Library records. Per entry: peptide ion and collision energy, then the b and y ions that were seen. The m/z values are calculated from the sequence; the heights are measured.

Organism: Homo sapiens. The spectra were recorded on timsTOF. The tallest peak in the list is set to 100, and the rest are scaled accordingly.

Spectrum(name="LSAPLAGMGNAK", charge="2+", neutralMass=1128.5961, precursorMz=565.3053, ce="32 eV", mass=np.array([332.193, 389.214, 482.297, 520.255, 553.334, 577.276, 648.313, 761.397, 858.450, 912.461, 929.487, 983.498, 1016.519]), int=np.array([40, 23, 27, 41, 26, 45, 97, 100, 85, 47, 41, 46, 73]), label=["y3", "y4", "b5", "y5", "b6", "y6", "y7", "y8", "y9", "b10", "y10", "b11", "y11"])

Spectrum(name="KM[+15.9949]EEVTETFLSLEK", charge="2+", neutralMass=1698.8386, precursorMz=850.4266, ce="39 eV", mass=np.array([276.138, 276.155, 389.239, 405.180, 476.271, 534.223, 589.356, 633.291, 734.339, 863.382, 964.429, 1067.562, 1111.498, 1166.630, 1224.582, 1311.614, 1424.698, 1571.751]), int=np.array([4, 49, 36, 31, 100, 29, 3, 27, 2, 11, 19, 7, 37, 2, 3, 66, 3, 3]), label=["b2", "y2", "y3", "b3", "y4", "b4", "y5", "b5", "b6", "b7", "b8", "y9", "b9", "y10", "b10", "b11", "b12", "y13"])

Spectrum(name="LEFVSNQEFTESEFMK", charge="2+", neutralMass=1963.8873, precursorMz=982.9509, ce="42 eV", mass=np.array([243.134, 278.153, 390.202, 425.222, 489.271, 554.264, 576.303, 641.296, 690.346, 770.339, 818.404, 871.387, 947.447, 1018.455, 1147.498, 1275.556, 1389.599, 1476.631]), int=np.array([54, 52, 100, 58, 64, 42, 52, 68, 47, 58, 54, 50, 30, 30, 67, 46, 21, 35]), label=["b2", "y2", "b3", "y3", "b4", "y4", "b5", "y5", "b6", "y6", "b7", "y7", "b8", "y8", "y9", "y10", "y11", "y12"])

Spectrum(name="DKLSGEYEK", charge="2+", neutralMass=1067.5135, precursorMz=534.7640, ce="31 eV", mass=np.array([244.129, 276.155, 357.213, 439.219, 444.245, 501.267, 568.261, 625.283, 630.309, 712.315, 793.373, 825.399, 922.415, 953.494]), int=np.array([10, 9, 24, 18, 9, 4, 7, 39, 4, 100, 11, 83, 6, 5]), label=["b2", "y2", "b3", "y3", "b4", "b5", "y4", "y5", "b6", "y6", "b7", "y7", "b8", "y8"])

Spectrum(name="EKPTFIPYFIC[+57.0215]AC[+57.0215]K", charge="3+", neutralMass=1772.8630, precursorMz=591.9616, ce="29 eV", mass=np.array([307.143, 378.181, 529.744, 538.211, 586.286, 603.314, 651.295, 716.398, 798.364, 961.427, 976.514, 1058.480, 1123.582]), int=np.array([44, 18, 100, 28, 33, 36, 30, 35, 49, 15, 39, 41, 37]), label=["y2", "y3", "y8^2", "y4", "y9^2", "b5", "y5", "b6", "y6", "y7", "b8", "y8", "b9"])

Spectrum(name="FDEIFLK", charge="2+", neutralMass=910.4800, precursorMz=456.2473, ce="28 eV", mass=np.array([260.197, 263.103, 392.145, 407.265, 505.229, 520.349, 649.392, 764.419]), int=np.array([8, 34, 26, 40, 44, 13, 12, 100]), label=["y2", "b2", "b3", "y3", "b4", "y4", "y5", "y6"])

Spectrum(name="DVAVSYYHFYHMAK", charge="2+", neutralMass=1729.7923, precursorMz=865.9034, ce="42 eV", mass=np.array([218.150, 286.140, 349.190, 385.208, 472.240, 486.249, 635.304, 649.313, 796.381, 798.367, 933.440, 935.426, 1082.494, 1096.503, 1245.557, 1259.567, 1346.599, 1382.616, 1516.704]), int=np.array([77, 64, 89, 100, 29, 66, 40, 63, 38, 66, 81, 43, 30, 22, 42, 74, 38, 48, 38]), label=["y2", "b3", "y3", "b4", "b5", "y4", "b6", "y5", "y6", "b7", "y7", "b8", "b9", "y8", "b10", "y9", "y10", "b11", "y12"])

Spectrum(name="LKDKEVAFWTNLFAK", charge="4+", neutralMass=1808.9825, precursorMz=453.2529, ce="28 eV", mass=np.array([218.150, 365.218, 392.732, 478.302, 485.308, 559.306, 592.345, 614.351, 693.393, 713.419, 784.456, 879.472, 931.525]), int=np.array([88, 44, 100, 28, 85, 76, 60, 69, 61, 92, 72, 58, 45]), label=["y2", "y3", "b7^2", "y4", "b4", "b9^2", "y5", "b5", "y6", "b6", "b7", "y7", "b8"])

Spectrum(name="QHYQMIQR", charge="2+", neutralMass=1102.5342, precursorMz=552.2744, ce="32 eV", mass=np.array([303.178, 416.262, 429.188, 547.302, 557.247, 675.361, 838.424, 975.483]), int=np.array([77, 43, 51, 26, 47, 100, 17, 19]), label=["y2", "y3", "b3", "y4", "b4", "y5", "y6", "y7"])

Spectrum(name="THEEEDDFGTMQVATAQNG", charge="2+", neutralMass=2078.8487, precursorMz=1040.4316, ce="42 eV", mass=np.array([318.141, 389.178, 490.226, 561.263, 660.331, 741.269, 788.390, 919.430, 1003.364, 1077.499, 1161.433, 1224.568, 1420.532, 1519.601]), int=np.array([77, 59, 87, 100, 75, 69, 83, 40, 42, 23, 63, 43, 34, 33]), label=["y3", "y4", "y5", "y6", "y7", "b6", "y8", "y9", "b8", "y11", "b10", "y12", "b12", "b13"])

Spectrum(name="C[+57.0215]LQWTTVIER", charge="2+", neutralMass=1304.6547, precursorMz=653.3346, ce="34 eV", mass=np.array([274.122, 304.162, 402.181, 417.246, 516.314, 588.260, 617.362, 689.308, 718.409, 889.424, 904.489, 1032.547, 1145.631]), int=np.array([85, 47, 81, 23, 20, 37, 59, 28, 86, 27, 90, 100, 34]), label=["b2", "y2", "b3", "y3", "y4", "b4", "y5", "b5", "y6", "b7", "y7", "y8", "y9"])

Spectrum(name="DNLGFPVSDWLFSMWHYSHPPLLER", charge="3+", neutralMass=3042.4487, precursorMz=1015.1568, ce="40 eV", mass=np.array([230.077, 343.161, 362.721, 400.183, 547.251, 724.435, 743.372, 900.438, 1151.049, 1200.583, 1209.044, 1244.595, 1249.110, 1314.112, 1322.644, 1351.155]), int=np.array([79, 45, 89, 100, 64, 60, 99, 66, 38, 43, 68, 40, 31, 74, 29, 43]), label=["b2", "b3", "y6^2", "b4", "b5", "y6", "b7", "y14^2", "y18^2", "y19^2", "b20^2", "b11", "y20^2", "b22^2", "y21^2", "y22^2"])

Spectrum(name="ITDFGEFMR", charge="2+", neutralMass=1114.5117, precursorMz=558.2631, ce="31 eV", mass=np.array([330.166, 453.228, 582.270, 639.292, 663.298, 786.360, 901.387, 1002.435]), int=np.array([33, 18, 18, 100, 13, 24, 74, 22]), label=["b3", "y3", "y4", "y5", "b6", "y6", "y7", "y8"])